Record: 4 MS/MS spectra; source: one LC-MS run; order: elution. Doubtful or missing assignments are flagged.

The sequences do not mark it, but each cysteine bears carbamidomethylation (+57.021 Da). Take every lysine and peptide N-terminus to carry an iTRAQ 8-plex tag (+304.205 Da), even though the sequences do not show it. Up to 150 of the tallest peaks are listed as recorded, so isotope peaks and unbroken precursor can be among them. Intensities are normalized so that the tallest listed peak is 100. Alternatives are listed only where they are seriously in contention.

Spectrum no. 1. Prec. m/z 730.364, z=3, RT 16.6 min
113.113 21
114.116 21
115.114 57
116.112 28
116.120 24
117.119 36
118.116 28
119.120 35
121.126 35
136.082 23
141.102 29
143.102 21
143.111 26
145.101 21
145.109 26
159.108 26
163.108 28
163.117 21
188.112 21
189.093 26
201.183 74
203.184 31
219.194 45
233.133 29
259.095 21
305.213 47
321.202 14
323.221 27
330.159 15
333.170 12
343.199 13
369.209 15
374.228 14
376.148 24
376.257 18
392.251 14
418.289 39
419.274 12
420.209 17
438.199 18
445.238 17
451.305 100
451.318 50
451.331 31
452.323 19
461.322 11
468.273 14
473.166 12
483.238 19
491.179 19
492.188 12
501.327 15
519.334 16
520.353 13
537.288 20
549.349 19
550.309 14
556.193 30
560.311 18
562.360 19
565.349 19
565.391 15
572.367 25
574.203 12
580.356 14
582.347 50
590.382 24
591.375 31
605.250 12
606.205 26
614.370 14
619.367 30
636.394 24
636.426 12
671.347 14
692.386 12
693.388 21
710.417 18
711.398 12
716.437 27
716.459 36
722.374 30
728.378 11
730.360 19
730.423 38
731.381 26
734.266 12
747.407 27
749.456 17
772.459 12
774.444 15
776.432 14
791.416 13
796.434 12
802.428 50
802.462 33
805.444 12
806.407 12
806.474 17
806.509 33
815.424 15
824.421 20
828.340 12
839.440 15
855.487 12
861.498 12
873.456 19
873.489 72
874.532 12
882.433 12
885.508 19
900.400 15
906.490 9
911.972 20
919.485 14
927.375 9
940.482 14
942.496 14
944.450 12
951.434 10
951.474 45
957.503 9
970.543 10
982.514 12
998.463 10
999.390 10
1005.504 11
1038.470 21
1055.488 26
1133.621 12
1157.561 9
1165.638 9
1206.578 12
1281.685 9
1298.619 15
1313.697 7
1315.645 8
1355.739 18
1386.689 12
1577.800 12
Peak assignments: [(451.318, "y1 +K"), (710.417, "y3 +QM"), (940.482, "y5 +DD"), (1055.488, "y6 +D"), (418.289, "b1 +I"), (590.382, "b3 +TA"), (802.462, "b5 +PD"), (873.489, "b6 +A"), (970.543, "b7 +P"), (1133.621, "b8 +Y"), (693.388, "y3-17"), (1038.470, "y6-17"), (501.327, "b2-18"), (572.367, "b3-18"), (855.487, "b6-18"), (305.213, "cleaved tag"), (113.113, "tag reporter"), (114.116, "tag reporter"), (115.114, "tag reporter"), (116.112, "tag reporter"), (116.120, "tag reporter"), (117.119, "tag reporter"), (118.116, "tag reporter"), (119.120, "tag reporter"), (452.323, "y1+i")]
Candidates, best first:
- ITAPDAPYDDDQMK picked at isotope +1 (confidence 99%)
Neutral mass: 2188.070 Da (M+1 peak)

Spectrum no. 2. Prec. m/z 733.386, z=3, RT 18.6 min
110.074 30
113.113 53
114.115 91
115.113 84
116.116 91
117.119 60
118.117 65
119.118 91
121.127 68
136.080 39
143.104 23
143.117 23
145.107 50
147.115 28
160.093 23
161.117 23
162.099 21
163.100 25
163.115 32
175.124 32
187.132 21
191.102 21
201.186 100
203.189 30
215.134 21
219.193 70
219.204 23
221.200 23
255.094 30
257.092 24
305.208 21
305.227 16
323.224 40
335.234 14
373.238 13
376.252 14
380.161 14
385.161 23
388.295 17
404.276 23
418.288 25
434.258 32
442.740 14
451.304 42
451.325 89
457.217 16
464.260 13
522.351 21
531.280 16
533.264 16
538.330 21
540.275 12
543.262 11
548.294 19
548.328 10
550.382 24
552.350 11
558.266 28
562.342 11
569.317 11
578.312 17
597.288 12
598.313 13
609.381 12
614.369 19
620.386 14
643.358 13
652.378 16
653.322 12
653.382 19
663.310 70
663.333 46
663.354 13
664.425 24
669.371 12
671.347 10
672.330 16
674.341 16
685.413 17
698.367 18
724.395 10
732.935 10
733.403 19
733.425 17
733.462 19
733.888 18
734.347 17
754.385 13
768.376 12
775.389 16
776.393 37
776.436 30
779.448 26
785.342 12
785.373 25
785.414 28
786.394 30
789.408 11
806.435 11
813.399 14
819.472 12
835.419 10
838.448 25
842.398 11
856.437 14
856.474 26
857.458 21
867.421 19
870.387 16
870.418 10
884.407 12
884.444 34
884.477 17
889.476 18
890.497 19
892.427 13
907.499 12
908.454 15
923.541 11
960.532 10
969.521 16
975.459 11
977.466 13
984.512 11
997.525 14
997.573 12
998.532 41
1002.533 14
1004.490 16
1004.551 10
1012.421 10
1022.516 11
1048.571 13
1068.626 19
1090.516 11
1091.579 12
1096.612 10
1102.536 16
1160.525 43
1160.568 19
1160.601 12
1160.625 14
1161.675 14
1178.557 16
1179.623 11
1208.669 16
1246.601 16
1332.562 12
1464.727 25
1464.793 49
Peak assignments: none made
Candidates, best first: no confident match
Neutral mass: 2197.136 Da

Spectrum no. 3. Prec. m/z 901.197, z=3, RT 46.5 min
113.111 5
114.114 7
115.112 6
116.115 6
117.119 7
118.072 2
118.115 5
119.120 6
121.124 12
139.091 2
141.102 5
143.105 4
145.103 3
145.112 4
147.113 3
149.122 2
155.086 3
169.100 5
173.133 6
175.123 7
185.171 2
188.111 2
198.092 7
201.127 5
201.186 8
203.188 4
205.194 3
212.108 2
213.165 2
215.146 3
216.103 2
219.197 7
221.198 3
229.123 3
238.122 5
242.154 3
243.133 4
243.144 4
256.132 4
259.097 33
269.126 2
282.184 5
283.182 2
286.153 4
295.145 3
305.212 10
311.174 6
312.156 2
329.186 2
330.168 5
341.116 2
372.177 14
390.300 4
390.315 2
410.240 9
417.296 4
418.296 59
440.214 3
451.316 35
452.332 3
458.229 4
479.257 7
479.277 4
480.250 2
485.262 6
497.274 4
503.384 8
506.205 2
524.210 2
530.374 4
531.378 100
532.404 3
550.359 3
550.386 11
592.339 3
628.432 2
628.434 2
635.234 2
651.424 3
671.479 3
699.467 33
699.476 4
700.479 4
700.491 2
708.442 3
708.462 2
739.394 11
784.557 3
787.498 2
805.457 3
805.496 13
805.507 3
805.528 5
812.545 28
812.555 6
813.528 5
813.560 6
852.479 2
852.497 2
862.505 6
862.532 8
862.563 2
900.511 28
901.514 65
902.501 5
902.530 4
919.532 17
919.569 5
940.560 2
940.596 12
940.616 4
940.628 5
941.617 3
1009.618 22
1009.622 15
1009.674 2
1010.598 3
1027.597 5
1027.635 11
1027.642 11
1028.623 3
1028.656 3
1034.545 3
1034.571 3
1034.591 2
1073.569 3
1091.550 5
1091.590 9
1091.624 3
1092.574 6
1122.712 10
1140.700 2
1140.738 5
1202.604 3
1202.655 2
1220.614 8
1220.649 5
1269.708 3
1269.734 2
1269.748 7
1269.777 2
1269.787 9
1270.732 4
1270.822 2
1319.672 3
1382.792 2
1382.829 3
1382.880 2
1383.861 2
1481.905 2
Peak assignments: [(451.316, "y1 +K"), (550.386, "y2 +V"), (651.424, "y3 +T"), (708.442, "y4 +G"), (805.507, "y5 +P"), (862.532, "y6 +G"), (919.569, "y7 +G"), (1034.571, "y8 +N[+0.9840]"), (1091.590, "y9 +G"), (1220.649, "y10 +E"), (418.296, "b1 +L"), (531.378, "b2 +I"), (628.432, "b3 +P"), (699.467, "b4 +A"), (812.555, "b5 +I"), (940.616, "b6 +Q"), (1027.642, "b7 +S"), (1140.738, "b8 +I"), (1269.777, "b9 +E"), (1382.829, "b10 +I"), (1481.905, "b11 +V"), (787.498, "y5-18"), (1073.569, "y9-18"), (1009.622, "b7-18"), (1010.598, "b7-17"), (1122.712, "b8-18"), (390.300, "a1"), (503.384, "a2"), (671.479, "a4"), (784.557, "a5"), (243.133, "int. IE"), (269.126, "int. GGPG"), (312.156, "int. SIE-18"), (330.168, "int. SIE"), (410.240, "int. PAIQ"), (497.274, "int. PAIQS"), (305.212, "cleaved tag"), (113.111, "tag reporter"), (114.114, "tag reporter"), (115.112, "tag reporter"), (116.115, "tag reporter"), (117.119, "tag reporter"), (118.115, "tag reporter"), (119.120, "tag reporter"), (813.560, "b5+i"), (941.617, "b6+i")]
Candidates, best first:
- LIPAIQSIEIVEGN[+0.9840]GGPGTVK (confidence 90%)
Neutral mass: 2700.569 Da

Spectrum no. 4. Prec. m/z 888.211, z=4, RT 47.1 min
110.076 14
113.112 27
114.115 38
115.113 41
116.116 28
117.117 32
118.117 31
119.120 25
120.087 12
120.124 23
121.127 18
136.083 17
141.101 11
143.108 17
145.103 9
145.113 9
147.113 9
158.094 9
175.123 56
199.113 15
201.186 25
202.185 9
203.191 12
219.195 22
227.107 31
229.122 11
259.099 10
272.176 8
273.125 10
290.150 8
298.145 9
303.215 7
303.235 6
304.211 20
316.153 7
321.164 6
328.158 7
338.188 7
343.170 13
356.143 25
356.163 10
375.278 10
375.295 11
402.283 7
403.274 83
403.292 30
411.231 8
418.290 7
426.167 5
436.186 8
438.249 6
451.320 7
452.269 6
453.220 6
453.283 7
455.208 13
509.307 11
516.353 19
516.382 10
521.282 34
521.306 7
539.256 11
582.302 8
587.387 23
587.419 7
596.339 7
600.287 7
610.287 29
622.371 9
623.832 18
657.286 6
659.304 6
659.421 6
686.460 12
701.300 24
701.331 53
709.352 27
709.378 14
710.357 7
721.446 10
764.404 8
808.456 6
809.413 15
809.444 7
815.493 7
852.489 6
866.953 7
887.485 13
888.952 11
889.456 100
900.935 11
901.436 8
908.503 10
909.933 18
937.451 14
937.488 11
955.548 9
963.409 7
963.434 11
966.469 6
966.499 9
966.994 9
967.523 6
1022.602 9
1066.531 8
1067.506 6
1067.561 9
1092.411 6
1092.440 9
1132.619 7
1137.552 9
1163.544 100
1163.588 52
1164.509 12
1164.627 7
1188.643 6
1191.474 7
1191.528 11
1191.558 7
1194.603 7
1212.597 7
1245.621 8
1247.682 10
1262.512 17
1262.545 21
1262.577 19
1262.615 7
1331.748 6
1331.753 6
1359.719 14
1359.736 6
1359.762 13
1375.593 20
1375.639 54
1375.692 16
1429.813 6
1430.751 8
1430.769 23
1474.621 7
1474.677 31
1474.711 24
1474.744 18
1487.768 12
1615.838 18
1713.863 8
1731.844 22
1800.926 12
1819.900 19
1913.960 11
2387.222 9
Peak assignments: [(338.188, "y2 +YR"), (539.256, "y4 +NS"), (610.287, "y5 +A"), (709.352, "y6 +V"), (937.488, "y8 +EV"), (1066.531, "y9 +E"), (1163.588, "y10 +P"), (521.282, "b2 +TD"), (764.404, "b4 +SR"), (1132.619, "b8"), (623.832, "b9^2 +N"), (1359.762, "b10 +L"), (1430.769, "b11 +A"), (1731.844, "b14 +GEN[+0.9840]"), (966.499, "b16^2 +SI"), (1137.552, "b19^2 +IDN"), (2387.222, "b20 +L"), (158.094, "y1-17"), (1713.863, "b14-18"), (1800.926, "b15-18"), (900.935, "b15-18^2"), (1913.960, "b16-18"), (1331.753, "a10"), (113.112, "tag reporter"), (114.115, "tag reporter"), (115.113, "tag reporter"), (116.116, "tag reporter"), (117.117, "tag reporter"), (118.117, "tag reporter"), (119.120, "tag reporter"), (710.357, "y6+i"), (901.436, "b15-18^2+i"), (966.994, "b16^2+i")]
Candidates, best first:
- TDSRPSIANLAGEN[+0.9840]SIIDNLPEEVVANSYR (confidence 45%)
- TDSRPSIANLAGENSIIDN[+0.9840]LPEEVVANSYR (confidence 15%)
- TDSRPSIANLAGENSIIDNLPEEVVANSYR picked at isotope +1 (confidence 5%)
Neutral mass: 3548.815 Da

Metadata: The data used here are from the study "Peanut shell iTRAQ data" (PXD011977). Species: Arachis hypogaea. The sample: run type: fraction series; material: shell; extract: high-pH reversed-phase peptide fraction; itraq channels: mixed treatment conditions. Digested with trypsin. Instrument: TripleTOF 5600.